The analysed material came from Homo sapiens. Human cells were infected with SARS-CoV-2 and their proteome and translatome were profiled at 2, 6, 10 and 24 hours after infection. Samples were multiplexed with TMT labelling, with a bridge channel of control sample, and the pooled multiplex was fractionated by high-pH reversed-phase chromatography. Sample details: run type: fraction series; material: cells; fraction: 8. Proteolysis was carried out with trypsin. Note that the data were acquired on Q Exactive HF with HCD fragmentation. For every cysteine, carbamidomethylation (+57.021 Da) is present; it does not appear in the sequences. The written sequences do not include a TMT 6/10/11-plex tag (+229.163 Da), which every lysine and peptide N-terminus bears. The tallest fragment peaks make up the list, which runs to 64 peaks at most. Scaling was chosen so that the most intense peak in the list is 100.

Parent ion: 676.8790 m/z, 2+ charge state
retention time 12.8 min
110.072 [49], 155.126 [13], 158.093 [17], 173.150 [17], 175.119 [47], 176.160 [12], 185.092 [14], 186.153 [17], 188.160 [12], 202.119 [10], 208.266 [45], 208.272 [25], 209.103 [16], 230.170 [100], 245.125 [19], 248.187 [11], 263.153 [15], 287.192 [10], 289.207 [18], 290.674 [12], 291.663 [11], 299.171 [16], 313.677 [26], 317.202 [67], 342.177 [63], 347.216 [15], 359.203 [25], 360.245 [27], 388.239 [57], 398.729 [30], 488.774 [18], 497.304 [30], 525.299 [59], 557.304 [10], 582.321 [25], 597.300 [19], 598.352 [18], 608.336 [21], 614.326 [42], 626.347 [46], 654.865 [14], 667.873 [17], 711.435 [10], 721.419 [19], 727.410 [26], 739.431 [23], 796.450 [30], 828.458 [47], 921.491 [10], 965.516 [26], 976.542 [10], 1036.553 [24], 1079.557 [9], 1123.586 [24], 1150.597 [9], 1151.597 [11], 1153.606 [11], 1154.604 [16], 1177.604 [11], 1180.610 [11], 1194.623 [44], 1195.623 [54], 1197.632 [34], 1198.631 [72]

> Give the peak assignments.
230.170 (whole tag), 317.202 (b1+), 342.177 (y3-NH3+), 525.299 (b3+), 388.239 (b2+), 110.072 (immonium H), 175.119 (y1+), 828.458 (y8+), 626.347 (b4+), 614.326 (y6+), 497.304 (a3+), 796.450 (b6+), 398.729 (b6++), 360.245 (a2+), 727.410 (y7+), 965.516 (y9+), 359.203 (y3+), 1036.553 (y10+), 739.431 (b5+), 608.336 (b4-H2O+), 245.125 (y2-NH3+), 721.419 (b5-H2O+), 597.300 (y6-NH3+), 488.774 (b8-H2O++), 289.207 (a1+), 598.352 (a4+), 667.873 (p-H2O++), 158.093 (y1-NH3+), 209.103 (int(AH)), 185.092 (int(PS)), 557.304 (y5+), 711.435 (a5+), 976.542 (b8-H2O+)

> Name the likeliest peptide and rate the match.
SAHTLGPTPSR (99%)

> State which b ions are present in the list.
b1, b2, b3, b4, b5 and b6.

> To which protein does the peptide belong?
Treacle protein (TCOF1, Q13428), residues 1168 to 1178.